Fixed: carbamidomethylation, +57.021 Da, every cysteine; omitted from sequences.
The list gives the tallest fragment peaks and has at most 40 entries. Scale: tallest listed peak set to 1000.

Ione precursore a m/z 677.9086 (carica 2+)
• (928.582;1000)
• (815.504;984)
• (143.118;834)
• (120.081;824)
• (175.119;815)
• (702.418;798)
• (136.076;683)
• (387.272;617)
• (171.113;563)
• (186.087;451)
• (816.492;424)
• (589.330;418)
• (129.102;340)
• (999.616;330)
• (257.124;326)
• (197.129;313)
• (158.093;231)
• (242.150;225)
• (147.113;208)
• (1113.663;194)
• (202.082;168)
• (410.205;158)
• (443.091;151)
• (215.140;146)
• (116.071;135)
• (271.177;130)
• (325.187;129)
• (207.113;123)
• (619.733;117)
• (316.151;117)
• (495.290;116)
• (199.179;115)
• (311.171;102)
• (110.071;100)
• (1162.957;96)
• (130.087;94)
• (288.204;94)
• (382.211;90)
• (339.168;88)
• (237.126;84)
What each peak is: 175.119 [y1], 288.204 [y2], 387.272 [y3], 589.330 [y5], 702.418 [y6], 815.504 [y7], 928.582 [y8], 999.616 [y9], 1113.663 [y10], 171.113 [b2], 242.150 [b3], 158.093 [y1-NH3], 271.177 [y2-NH3], 339.168 [b4-NH3], 410.205 [b5-NH3], 143.118 [a2], 186.087 [internal-AN], 257.124 [internal-ANA], 316.151 [internal-ISD]
Interpretation: GLANALLISDVIR
Match confidence: firm, 99%
Mods: none; Elemental formula: C60H107N17O18; Calculated mass: 1353.7980 Da; Precursor error: +3.4 ppm; Backbone bonds with an ion: 10 of 12; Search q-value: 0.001; Source protein: Aldehyde-alcohol dehydrogenase (adhE, A0A0B7H3C5); Location: 735-747; Observed mass: 1353.803 Da; Order not shown by the fragments: G1-L2, S9-D10

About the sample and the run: Experimental condition: material: cell pellet. enzyme=trypsin. Instrument = Q Exactive.